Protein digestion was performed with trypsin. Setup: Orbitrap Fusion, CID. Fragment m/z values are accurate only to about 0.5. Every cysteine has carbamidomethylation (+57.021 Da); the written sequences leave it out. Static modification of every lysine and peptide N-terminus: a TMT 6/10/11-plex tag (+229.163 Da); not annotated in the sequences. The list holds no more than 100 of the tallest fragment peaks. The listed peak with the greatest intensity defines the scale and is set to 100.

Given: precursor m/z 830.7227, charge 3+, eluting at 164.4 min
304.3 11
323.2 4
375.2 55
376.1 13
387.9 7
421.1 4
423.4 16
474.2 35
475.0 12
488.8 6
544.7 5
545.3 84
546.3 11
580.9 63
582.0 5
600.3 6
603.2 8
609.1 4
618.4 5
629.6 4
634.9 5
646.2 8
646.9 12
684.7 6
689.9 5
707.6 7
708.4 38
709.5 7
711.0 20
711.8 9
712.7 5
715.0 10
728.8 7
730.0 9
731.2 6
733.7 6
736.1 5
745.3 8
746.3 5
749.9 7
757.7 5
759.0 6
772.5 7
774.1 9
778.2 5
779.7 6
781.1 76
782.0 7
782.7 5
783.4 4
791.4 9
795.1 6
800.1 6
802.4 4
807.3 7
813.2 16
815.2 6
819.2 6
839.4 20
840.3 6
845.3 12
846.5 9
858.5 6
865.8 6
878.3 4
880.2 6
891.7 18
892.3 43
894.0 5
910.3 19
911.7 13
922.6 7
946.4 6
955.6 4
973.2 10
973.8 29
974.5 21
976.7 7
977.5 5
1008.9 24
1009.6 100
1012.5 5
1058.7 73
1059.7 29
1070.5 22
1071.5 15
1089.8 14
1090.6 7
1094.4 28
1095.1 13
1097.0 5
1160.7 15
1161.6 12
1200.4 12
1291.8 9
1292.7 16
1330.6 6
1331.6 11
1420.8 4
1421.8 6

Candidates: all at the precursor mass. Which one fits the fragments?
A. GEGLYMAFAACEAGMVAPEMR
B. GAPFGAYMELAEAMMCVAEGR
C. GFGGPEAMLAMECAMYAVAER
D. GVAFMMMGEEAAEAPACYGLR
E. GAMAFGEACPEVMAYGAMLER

Pick C, GFGGPEAMLAMECAMYAVAER. Series b and y, matched ions: 5 for A, 2 for B, 19 for C, 2 for D and 7 for E.

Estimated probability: 0.99
Identified fragments: 304.3 [y2]; 375.2 [y3]; 376.1 [y3 M+1]; 423.4 [b7 2+]; 474.2 [y4]; 475.0 [y4 M+1]; 545.3 [y5]; 546.3 [y5 M+1]; 580.9 [b10 2+]; 600.3 [y10 2+]; 708.4 [y6]; 709.5 [y6 M+1]; 711.0 [b12 2+]; 839.4 [y7]; 840.3 [y7 M+1]; 845.3 [b7]; 892.3 [b15 2+]; 910.3 [y8]; 973.8 [b16 2+]; 1008.9 [b17 2+]; 1058.7 [b18 2+]; 1070.5 [y9]; 1071.5 [y9 M+1]; 1094.4 [b19 2+]; 1160.7 [b10]; 1161.6 [b10 M+1]; 1330.6 [y11]; 1420.8 [b12]